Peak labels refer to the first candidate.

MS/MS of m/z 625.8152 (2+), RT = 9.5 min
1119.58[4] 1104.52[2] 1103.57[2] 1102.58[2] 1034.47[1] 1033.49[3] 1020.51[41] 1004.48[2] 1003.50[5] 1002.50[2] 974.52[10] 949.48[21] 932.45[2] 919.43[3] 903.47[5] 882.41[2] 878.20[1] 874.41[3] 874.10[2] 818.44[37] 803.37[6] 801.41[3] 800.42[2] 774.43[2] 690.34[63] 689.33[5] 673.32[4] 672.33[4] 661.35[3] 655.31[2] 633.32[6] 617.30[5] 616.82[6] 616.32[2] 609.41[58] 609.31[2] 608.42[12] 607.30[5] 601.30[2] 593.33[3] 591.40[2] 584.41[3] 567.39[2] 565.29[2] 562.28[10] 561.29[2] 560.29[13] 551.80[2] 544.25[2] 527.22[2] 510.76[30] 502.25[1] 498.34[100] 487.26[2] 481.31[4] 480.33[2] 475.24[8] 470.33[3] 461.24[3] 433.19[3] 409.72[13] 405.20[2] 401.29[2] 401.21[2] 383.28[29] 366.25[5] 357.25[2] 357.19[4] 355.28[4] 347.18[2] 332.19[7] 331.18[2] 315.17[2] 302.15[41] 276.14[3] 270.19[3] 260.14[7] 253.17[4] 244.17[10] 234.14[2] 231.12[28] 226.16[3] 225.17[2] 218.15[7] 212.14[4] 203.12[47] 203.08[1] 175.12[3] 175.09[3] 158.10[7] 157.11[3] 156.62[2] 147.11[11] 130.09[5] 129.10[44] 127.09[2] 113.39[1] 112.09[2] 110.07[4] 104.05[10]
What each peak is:
147.11  y1 +K
218.15  y2 +A
332.19  y3 +N
461.24  y4 +E
562.28  y5 +T
633.32  y6 +A
690.34  y7 +G
818.44  y8 +K
409.72  y8^2
949.48  y9 +M
475.24  y9^2
1020.51  y10 +A
510.76  y10^2
1119.58  y11 +V
560.29  y11^2
231.12  b2 +MV
302.15  b3 +A
433.19  b4 +M
561.29  b5 +K
919.43  b9
1033.49  b10 +N
1104.52  b11 +A
129.10  y1-H2O
130.09  y1-NH3
315.17  y3-NH3
800.42  y8-H2O
801.41  y8-NH3
401.21  y8-NH3^2
932.45  y9-NH3
1002.50  y10-H2O
502.25  y10-NH3^2
544.25  b11-NH3^2
203.12  a2
405.20  a4
617.30  precursor-NH3^2
175.09  AM-CO internal
203.08  AM internal
260.14  MK internal
331.18  AMK internal
104.05  Imm-M
Candidates:
1. MVAMKGATENAK - 99%
Elemental formula: C51H91N15O17S2
Calculated monoisotopic mass: 1249.6159 Da
Mass error: -0.0 ppm
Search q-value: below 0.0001
Taxon: Akkermansia muciniphila
Observed mass: 1249.616 Da
Order not fixed by the main ion series: none

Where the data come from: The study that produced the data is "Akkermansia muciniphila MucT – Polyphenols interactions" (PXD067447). The sample was obtained from Akkermansia muciniphila ATCC BAA-835. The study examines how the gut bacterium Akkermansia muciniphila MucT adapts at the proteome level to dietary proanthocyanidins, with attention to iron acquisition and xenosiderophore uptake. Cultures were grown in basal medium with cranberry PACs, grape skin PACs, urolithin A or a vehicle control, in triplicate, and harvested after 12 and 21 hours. The sample: strain: MucT (ATCC BAA-835); material: cells; medium: basal medium; treatment: vehicle control; time: 21 h. The protein sample was treated with trypsin for digestion. Instrument = Orbitrap Exploris 480; fragmentation = HCD.